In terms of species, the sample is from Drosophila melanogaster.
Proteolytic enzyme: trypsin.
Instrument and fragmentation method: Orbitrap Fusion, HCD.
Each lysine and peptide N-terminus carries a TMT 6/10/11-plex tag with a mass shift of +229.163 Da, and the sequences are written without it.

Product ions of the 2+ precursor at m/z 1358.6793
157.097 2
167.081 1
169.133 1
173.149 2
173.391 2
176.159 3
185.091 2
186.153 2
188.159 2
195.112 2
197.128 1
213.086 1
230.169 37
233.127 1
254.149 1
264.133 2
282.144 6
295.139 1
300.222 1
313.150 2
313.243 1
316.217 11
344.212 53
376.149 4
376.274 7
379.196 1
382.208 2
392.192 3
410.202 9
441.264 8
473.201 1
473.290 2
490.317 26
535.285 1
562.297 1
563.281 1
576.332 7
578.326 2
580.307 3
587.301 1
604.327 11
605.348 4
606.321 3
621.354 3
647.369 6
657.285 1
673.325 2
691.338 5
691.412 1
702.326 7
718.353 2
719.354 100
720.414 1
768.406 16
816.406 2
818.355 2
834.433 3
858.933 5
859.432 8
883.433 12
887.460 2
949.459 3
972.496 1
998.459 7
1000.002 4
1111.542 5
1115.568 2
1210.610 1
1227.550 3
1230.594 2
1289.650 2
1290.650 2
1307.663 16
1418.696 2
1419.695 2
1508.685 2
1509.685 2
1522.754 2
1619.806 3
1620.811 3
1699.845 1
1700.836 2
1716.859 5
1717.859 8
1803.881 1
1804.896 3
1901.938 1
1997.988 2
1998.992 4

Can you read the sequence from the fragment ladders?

The precursor at m/z 1358.6793, charge 2+, has a neutral mass of 2715.344 Da.

y ions read from the C-terminal end; the starting point is water plus a proton (19.018):
y1 376.274: +357.256 = K(+229.16)
y2 490.317: +114.043 = N
y3 605.348: +115.031 = D
y4 768.406: +163.058 = Y
y5 883.433: +115.027 = D
y6 998.459: +115.026 = D
y7 1111.542: +113.083 = L/I
y8 1210.610: +99.068 = V
y9 1307.663: +97.053 = P
y11 1522.754: +215.091 = possibly N + T, or Q + S
y12 1619.806: +97.052 = P
y13 1716.859: +97.053 = P
y14 1803.881: +87.022 = S
y16 1997.988: +194.107 = perhaps P + P
How far from the last y ion to MH+? 718.36 = an unread stretch

b-ion ladder, read starting at the N-terminus, from a single proton (1.007):
b1 344.212: +343.205 = N with the terminal +229.16
b2 441.264: +97.052 = P
b3 604.327: +163.063 = Y
b4 719.354: +115.027 = D
b5 816.406: +97.052 = P

Between the cleavages of b 816.406 and y 1803.881, by the precursor mass: 97.07 = P

That gives NPYDPPSPP(215.091 Da)PVLDDYDNK; these steps do not settle the rest. L is written for L/I.

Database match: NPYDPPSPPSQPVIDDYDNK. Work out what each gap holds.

215.091 Da is SQ, whose residues add up to 215.091.
Its calculated mass is 2715.343 Da, and the precursor gives 2715.344.

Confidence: 0.99
Matched peaks: internal PS-CO = 157.097; internal PS-H2O = 167.081; internal PV-CO = 169.133; internal PS = 185.091; internal PP = 195.112; internal PV = 197.128; internal DP = 213.086; whole tag = 230.169; internal PPS-H2O = 264.133; internal PPS = 282.144; internal PSQ-H2O = 295.139; internal PSQ = 313.150; a1 = 316.217; b1 = 344.212; internal PYD = 376.149; y1 = 376.274; internal PPSP = 379.196; internal PPSQ = 410.202; b2 = 441.264; internal PYDP = 473.201; y2-NH3 = 473.290; y2 = 490.317; internal PPSPPS = 563.281; a3 = 576.332; b3-NH3 = 587.301; b3 = 604.327; y3 = 605.348; internal PPSQPV = 606.321; internal PYDPPS = 657.285; b4-NH3 = 702.326; b4 = 719.354; y4 = 768.406; b5 = 816.406; y13^2+ = 858.933; y13^2+ M+1 = 859.432; y5 = 883.433; y6 = 998.459; y7 = 1111.542; y8 = 1210.610; y9-H2O = 1289.650; y9-H2O M+1 = 1290.650; y9 = 1307.663; y10-NH3 = 1418.696; y10-NH3 M+1 = 1419.695; y11 = 1522.754; y12 = 1619.806; y12 M+1 = 1620.811; y13-NH3 = 1699.845; y13-NH3 M+1 = 1700.836; y13 = 1716.859; y13 M+1 = 1717.859; y14 = 1803.881; y14 M+1 = 1804.896; y16 = 1997.988